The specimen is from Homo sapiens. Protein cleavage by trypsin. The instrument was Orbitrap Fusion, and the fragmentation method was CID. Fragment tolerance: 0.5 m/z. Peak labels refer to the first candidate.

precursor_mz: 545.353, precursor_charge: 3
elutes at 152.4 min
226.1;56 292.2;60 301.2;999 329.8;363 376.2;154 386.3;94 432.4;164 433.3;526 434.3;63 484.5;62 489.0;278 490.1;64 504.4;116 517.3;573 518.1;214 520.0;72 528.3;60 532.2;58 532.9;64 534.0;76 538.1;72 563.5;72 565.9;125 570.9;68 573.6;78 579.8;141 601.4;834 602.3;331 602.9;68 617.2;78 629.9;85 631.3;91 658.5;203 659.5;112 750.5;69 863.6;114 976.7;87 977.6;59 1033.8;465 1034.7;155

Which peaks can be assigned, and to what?
376.2  y1 +K(tmt)
433.3  y2 +G
504.4  y3 +A
601.4  y4 +P
301.2  y4^2
658.5  y5 +G
329.8  y5^2
386.3  y6^2 +L
750.5  b4
863.6  b5 +L
432.4  b5^2
976.7  b6 +L
489.0  b6^2
1033.8  b7 +G
517.3  b7^2
565.9  b8^2 +P
629.9  b10^2 or y10^2
434.3  y2 M+1
602.3  y4 M+1
659.5  y5 M+1
977.6  b6 M+1
1034.7  b7 M+1

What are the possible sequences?
(tmt)-FLFLLLGPAGK(tmt)
Assignment confidence: 99%

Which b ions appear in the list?
b4, b5, b6, b7 and b8.

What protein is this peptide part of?
Sodium bicarbonate cotransporter 3 (SLC4A7, Q9Y6M7), residues 467 to 477.

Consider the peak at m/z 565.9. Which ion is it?
m/z 565.9: b8^2, the first 8 residues (FLFLLLGP), charge 2+.

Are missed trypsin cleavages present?
It has none.